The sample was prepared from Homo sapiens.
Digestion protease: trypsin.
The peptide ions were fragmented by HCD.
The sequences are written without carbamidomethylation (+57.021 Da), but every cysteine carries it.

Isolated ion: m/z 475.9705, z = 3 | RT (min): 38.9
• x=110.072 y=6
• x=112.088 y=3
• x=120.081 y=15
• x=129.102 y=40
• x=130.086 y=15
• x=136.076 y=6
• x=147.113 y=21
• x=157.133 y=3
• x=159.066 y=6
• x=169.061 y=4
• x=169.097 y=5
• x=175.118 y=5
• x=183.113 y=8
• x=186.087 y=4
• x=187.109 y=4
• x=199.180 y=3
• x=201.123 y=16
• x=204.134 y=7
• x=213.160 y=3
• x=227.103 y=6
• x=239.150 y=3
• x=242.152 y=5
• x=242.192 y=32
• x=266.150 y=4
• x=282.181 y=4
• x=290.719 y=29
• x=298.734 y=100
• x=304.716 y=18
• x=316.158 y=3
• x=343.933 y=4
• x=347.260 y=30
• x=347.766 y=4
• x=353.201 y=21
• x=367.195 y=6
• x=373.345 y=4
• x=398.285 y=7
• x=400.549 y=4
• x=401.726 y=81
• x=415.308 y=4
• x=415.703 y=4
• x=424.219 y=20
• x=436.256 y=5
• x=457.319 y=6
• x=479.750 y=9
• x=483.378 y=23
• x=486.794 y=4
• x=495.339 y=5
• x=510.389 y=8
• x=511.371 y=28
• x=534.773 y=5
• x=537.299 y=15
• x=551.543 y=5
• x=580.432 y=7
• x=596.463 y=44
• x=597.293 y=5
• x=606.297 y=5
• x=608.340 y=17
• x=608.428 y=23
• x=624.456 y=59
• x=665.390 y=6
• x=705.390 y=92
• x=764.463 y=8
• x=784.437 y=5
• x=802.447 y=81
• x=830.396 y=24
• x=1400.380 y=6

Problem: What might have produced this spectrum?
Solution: RKLIIPPALGYGK - almost certain, 99%

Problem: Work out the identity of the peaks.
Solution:
ion	m/z
immonium R-NH3	112.088
y1-H2O	129.102
y1-NH3	130.086
immonium Y	136.076
y1	147.113
int(PA)	169.097
y2-NH3	187.109
y2	204.134
int(ALG)	242.152
int(PPA)	266.150
int(PAL)	282.181
y7^2+	353.201
y3	367.195
b3	398.285
y8^2+	401.726
y4	424.219
int(PPALG)	436.256
a4	483.378
b4	511.371
y5	537.299
a5	596.463
y6	608.340
b5	624.456
y7	705.390
y8	802.447

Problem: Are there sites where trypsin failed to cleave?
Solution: Cleavage did not occur after R1 and K2; the total is 2.

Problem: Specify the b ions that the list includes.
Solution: b3, b4 and b5.

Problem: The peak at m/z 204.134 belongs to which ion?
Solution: That peak, m/z 204.134, is y2: the last 2 residues (GK), charge 1+.

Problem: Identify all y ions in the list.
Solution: y1, y2, y3, y4, y5, y6, y7 and y8.